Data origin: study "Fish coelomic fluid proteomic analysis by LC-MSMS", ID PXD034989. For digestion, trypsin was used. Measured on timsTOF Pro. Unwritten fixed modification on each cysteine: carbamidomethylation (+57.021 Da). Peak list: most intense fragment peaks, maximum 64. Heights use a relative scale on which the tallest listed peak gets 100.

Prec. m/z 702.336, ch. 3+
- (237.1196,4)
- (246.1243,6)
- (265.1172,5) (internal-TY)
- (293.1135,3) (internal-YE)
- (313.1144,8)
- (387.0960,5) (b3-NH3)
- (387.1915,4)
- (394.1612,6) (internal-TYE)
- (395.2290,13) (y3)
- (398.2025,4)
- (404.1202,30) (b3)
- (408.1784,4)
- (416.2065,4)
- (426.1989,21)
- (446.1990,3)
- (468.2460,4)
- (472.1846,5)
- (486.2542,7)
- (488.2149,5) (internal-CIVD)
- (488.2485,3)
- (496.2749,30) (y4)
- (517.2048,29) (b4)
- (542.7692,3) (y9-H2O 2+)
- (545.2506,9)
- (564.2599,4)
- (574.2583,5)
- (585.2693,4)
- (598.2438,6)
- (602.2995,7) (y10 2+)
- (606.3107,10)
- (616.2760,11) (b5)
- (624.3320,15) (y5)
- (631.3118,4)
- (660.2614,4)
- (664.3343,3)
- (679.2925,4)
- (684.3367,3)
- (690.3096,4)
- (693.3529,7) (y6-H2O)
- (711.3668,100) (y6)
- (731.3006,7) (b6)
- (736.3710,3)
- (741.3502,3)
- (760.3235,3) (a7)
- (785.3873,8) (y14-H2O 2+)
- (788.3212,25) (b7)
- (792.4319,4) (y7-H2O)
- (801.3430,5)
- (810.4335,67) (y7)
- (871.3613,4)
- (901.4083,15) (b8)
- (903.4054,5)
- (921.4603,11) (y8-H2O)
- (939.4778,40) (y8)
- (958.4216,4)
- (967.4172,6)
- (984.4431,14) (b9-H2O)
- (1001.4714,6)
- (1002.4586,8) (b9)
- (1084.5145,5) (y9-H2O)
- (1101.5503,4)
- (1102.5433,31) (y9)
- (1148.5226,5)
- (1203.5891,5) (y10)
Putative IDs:
  DQCIVDGLTYEVSQTFTK picked at isotope +1: 90%
Calculated monoisotopic mass: 2102.9830 Da
Intensity explained: 74%
Residues the ladder does not order: D1-C3, F16-K18